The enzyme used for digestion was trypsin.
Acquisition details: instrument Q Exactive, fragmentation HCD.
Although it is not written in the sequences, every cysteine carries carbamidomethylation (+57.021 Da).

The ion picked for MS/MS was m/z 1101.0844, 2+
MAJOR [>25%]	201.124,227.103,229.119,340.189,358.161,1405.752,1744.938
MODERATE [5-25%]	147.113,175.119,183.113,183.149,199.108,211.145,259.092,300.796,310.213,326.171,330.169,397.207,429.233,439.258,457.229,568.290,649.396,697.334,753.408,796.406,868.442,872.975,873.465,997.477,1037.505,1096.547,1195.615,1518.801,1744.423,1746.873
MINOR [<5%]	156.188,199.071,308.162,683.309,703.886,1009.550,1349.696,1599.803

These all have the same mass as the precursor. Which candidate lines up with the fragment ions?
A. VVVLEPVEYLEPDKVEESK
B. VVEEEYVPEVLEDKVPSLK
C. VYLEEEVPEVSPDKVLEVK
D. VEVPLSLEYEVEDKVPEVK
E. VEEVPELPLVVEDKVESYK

VEEVPELPLVVEDKVESYK, choice E.

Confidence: 99%
Assigned peaks: 147.113 [y1 +K]; 397.207 [y3 +SY]; 753.408 [y6 +KVE]; 868.442 [y7 +D]; 997.477 [y8 +E]; 1096.547 [y9 +V]; 1195.615 [y10 +V]; 1405.752 [y12 +PL]; 1744.938 [y15 +PEL]; 872.975 [y15²⁺]; 229.119 [b2 +VE]; 358.161 [b3 +E]; 457.229 [b4 +V]; 796.406 [b7 +PEL]; 201.124 [a2]; 330.169 [a3]; 429.233 [a4]; 183.149 [internal LP-CO]; 199.108 [internal PE-CO]; 211.145 [internal LP]; 227.103 [internal PE]; 259.092 [internal EE]; 308.162 [internal EVP-H2O]; 310.213 [internal PLV]; 326.171 [internal EVP]; 340.189 [internal PEL]